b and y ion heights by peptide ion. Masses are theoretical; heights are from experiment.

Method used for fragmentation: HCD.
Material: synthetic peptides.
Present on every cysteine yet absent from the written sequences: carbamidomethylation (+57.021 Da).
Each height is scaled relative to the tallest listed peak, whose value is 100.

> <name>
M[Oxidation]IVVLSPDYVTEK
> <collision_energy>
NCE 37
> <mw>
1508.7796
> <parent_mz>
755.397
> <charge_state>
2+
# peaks
[147.113,8] y1
[261.127,84] b2
[276.155,6] y2
[360.195,100] b3
[377.203,39] y3
[459.264,11] b4
[476.271,21] y4
[639.335,24] y5
[754.362,4] y6
[851.415,40] y7
[938.447,31] y8
[1051.531,19] y9
[1150.599,16] y10
[1249.667,12] y11
$$$$

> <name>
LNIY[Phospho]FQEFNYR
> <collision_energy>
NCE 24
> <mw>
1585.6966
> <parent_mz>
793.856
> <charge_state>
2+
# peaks
[175.119,9] y1
[228.134,86] b2
[338.182,14] y2
[341.218,24] b3
[452.225,24] y3
[584.248,39] b4
[599.294,36] y4
[680.292,100] y9²⁺
[728.336,43] y5
[731.316,13] b5
[737.314,26] y10²⁺
[856.395,42] y6
[859.375,11] b6
[988.418,12] b7
[1003.463,81] y7
[1135.486,5] b8
[1246.493,89] y8
[1249.529,3] b9
[1359.577,30] y9
[1412.592,4] b10
[1473.620,1] y10
$$$$

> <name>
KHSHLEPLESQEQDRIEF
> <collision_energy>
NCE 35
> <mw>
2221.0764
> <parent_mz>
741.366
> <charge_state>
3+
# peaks
[166.086,61] y1
[266.161,24] b2
[295.129,4] y2
[302.172,16] b5²⁺
[353.193,11] b3
[366.693,34] b6²⁺
[415.219,77] b7²⁺
[471.761,42] b8²⁺
[490.252,22] b4
[536.283,33] b9²⁺
[564.314,47] y4
[579.799,10] b10²⁺
[603.336,34] b5
[643.828,6] b11²⁺
[679.341,36] y5
[708.349,7] b12²⁺
[732.379,100] b6
[745.860,4] y12²⁺
[772.379,6] b13²⁺
[807.400,59] y6
[829.432,7] b7
[907.943,8] b15²⁺
[936.442,75] y7
[942.516,20] b8
[964.485,3] b16²⁺
[1029.006,4] b17²⁺
[1047.498,22] y17²⁺
[1064.501,19] y8
[1071.558,15] b9
[1151.533,49] y9
[1158.590,3] b10
[1280.575,25] y10
[1393.659,4] y11
$$$$

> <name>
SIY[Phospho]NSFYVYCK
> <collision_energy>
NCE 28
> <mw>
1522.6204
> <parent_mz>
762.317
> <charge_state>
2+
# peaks
[201.123,36] b2
[307.143,41] y2
[444.153,32] b3
[470.207,67] y3
[558.196,7] b4
[569.275,36] y4
[645.228,10] b5
[718.801,8] y10²⁺
[732.339,39] y5
[792.296,2] b6
[879.407,32] y6
[955.360,2] b7
[966.439,35] y7
[1054.428,2] b8
[1080.482,36] y8
[1323.512,100] y9
$$$$